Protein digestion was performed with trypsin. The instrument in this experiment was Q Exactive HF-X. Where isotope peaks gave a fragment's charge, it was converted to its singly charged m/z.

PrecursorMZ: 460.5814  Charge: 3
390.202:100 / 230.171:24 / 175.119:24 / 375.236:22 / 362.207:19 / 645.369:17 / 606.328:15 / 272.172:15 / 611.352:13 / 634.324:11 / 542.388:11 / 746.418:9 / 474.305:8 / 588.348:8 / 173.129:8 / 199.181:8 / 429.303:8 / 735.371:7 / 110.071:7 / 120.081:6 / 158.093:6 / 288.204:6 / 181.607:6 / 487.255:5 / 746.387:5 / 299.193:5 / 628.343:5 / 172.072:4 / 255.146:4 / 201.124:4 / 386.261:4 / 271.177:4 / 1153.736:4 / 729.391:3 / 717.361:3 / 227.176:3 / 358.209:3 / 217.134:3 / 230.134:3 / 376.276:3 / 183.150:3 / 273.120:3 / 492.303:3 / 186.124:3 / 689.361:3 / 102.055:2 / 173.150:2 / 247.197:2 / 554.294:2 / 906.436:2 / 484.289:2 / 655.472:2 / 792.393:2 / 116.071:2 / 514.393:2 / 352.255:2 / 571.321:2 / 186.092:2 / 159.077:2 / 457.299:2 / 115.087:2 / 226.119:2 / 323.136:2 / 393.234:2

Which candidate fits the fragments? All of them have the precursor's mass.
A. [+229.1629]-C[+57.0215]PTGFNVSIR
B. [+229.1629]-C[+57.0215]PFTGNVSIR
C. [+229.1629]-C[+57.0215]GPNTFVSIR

B, i.e. [+229.1629]-C[+57.0215]PFTGNVSIR.

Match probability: 0.99
Matched peaks: {"120.081": "F immonium", "158.093": "y1-NH3", "159.077": "internal TG", "172.072": "internal GN", "173.129": "internal SI-CO", "175.119": "y1", "201.124": "internal SI", "230.171": "intact tag", "271.177": "y2-NH3", "273.120": "internal TGN", "288.204": "y2", "358.209": "y3-NH3", "362.207": "a1", "375.236": "y3", "390.202": "b1", "474.305": "y4", "487.255": "b2", "571.321": "y5-NH3", "588.348": "y5", "606.328": "a3", "628.343": "y6-NH3", "634.324": "b3", "645.369": "y6", "717.361": "b4-H2O", "729.391": "y7-NH3", "735.371": "b4", "746.418": "y7", "792.393": "b5", "906.436": "b6"}